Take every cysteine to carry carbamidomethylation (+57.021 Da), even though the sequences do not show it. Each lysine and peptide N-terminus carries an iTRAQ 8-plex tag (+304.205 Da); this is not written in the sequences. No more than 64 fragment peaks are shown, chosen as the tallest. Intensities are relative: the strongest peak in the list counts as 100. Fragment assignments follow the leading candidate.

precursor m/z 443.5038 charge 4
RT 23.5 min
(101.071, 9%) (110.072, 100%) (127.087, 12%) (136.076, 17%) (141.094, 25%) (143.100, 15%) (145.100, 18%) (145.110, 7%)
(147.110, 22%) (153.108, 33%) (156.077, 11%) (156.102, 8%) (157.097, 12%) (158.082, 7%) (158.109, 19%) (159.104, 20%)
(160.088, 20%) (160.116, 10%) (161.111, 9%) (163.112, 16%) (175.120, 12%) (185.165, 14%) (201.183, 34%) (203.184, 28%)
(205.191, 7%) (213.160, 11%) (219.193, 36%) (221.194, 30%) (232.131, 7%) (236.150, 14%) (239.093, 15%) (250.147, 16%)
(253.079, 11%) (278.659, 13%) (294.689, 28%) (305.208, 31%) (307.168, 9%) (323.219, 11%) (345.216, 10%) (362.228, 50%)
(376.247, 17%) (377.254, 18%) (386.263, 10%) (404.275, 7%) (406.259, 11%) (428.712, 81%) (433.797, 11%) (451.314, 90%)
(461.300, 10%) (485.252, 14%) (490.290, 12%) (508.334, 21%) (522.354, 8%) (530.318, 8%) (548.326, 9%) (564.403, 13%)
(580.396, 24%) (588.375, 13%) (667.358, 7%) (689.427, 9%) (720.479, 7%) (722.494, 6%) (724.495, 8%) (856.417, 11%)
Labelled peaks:
  110.07 imm(H)
  250.15 b2^2+
  278.66 b3^2+
  294.69 y2^2+
  305.21 tag ion
  307.17 b4^2+
  345.22 y3^2+
  362.23 b1
  428.71 b7^2+
  451.31 y1
  485.25 b8^2+
  588.38 y2
  689.43 y3
  856.42 b7
Rank 1: GHGGAGDILTHK, firm
Chemical formula: C63[13C]14H127N23[15N]2O22; Theoretical neutral mass: 1769.9998 Da; Mass error: -7.7 ppm; Bond coverage: 9 of 11; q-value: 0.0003

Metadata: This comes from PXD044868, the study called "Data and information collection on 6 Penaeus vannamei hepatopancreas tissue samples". Source species: Penaeus vannamei. Sample details: material: hepatopancreas; treatment: white spot syndrome virus infection; time: 12 h post infection. Enzyme: trypsin. The mass spectrometer was Q Exactive HF.